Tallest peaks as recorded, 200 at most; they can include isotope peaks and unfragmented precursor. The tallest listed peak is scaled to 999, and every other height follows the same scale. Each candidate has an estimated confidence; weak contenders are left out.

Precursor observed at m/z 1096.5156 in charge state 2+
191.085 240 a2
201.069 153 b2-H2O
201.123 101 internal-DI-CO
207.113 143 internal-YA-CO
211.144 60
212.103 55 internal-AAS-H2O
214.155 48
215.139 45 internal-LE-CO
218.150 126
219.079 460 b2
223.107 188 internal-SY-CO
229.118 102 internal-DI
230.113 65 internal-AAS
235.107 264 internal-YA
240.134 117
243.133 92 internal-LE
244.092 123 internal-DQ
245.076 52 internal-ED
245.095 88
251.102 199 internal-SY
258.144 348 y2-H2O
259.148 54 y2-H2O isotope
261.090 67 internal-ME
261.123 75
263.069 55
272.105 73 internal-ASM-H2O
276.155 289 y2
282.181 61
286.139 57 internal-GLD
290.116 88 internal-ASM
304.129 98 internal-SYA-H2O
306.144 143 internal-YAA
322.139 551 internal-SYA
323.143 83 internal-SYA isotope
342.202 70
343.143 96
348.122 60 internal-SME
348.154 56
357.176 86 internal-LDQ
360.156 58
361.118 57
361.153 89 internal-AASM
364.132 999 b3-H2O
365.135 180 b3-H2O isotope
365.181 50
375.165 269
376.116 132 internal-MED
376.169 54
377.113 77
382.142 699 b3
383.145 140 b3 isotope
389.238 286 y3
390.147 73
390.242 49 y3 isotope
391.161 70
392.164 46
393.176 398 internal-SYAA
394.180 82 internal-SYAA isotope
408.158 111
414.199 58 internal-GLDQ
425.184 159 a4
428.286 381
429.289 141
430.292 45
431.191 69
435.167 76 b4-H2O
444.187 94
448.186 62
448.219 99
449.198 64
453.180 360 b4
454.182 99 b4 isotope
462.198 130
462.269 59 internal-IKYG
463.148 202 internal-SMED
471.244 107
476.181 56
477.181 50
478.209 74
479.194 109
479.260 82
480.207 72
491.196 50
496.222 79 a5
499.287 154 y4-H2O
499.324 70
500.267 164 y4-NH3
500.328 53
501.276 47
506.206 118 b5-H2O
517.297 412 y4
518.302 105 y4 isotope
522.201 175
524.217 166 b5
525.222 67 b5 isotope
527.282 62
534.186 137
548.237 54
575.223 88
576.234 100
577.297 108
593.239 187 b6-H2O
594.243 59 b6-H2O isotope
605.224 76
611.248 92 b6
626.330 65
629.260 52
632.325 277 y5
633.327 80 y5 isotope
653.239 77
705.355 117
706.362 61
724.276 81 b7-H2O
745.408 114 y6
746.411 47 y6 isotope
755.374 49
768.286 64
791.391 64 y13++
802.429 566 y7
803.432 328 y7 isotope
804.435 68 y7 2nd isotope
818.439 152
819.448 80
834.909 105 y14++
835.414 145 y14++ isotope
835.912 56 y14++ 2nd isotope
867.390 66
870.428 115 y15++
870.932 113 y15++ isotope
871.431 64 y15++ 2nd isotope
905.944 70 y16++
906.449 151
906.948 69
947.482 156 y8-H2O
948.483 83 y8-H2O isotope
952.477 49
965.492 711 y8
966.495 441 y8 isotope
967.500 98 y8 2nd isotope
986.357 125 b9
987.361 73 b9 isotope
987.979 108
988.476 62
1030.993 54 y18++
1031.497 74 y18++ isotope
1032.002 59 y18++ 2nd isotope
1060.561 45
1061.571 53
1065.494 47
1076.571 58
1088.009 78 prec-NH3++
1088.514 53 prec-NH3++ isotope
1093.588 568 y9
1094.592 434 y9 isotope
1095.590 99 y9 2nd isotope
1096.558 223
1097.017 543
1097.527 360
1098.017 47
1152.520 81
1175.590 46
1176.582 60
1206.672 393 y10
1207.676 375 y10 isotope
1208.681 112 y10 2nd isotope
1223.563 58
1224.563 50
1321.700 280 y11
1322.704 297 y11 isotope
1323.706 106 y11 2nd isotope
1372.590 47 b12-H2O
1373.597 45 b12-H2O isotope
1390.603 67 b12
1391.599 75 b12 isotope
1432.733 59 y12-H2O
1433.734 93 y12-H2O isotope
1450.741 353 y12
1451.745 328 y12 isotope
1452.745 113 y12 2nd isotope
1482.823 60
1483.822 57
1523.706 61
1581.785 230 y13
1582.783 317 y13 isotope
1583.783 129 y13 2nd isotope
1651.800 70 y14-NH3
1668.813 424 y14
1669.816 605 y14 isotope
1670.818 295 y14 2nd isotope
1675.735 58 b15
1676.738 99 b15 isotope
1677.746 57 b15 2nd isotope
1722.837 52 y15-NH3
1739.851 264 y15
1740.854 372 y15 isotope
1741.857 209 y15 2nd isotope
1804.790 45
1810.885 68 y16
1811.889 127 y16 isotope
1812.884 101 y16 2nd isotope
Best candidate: MSYAASMEDIKYGLDQLEK
Probability: 0.99
Chemical formula: C95H150N22O33S2
Calculated mass: 2191.0177 Da
Intensity explained: 74%
Protein: Aminotransferase (COPRO5265_1194, B5Y9Q5)

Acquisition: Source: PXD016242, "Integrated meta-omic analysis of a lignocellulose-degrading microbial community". Sample details: organism: SEM1b microbial consortium (Ruminiclostridium thermocellum, Coprothermobacter proteolyticus, Methanothermobacter thermautotrophicus and others); material: cells from culture; medium: spruce cellulose medium; time: 13 h. The protein sample was treated with trypsin for digestion. For these measurements the instrument was Q Exactive and fragmentation was done by HCD.